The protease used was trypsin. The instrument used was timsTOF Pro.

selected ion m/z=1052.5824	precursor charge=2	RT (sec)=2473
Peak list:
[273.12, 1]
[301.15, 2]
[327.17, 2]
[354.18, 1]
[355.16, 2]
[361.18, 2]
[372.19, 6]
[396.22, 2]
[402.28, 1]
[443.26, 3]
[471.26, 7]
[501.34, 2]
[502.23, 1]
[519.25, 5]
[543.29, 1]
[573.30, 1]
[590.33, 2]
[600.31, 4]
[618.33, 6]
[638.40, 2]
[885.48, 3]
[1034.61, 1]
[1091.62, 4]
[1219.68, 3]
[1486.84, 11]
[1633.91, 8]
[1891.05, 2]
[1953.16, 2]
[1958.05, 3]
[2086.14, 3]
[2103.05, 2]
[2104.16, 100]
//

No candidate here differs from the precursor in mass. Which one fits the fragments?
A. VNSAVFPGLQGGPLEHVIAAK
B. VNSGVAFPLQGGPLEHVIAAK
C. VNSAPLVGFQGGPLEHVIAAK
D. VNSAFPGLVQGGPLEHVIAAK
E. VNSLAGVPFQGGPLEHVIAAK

Candidate A. Count of matched b and y ions: 15 for A, 10 for B, 11 for C, 12 for D and 10 for E.

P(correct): 0.99
Interpreted peaks: 402.28 = y4+ | 501.34 = y5+ | 638.40 = y6+ | 1034.61 = y10+ | 1091.62 = y11+ | 1219.68 = y12+ | 1486.84 = y15+ | 1633.91 = y16+ | 1891.05 = y19+ | 301.15 = b3+ | 372.19 = b4+ | 471.26 = b5+ | 618.33 = b6+ | 885.48 = b9+ | 1958.05 = b20+ | 354.18 = b4-H2O+ | 355.16 = b4-NH3+ | 600.31 = b6-H2O+ | 443.26 = a5+ | 590.33 = a6+ | 2104.16 = p+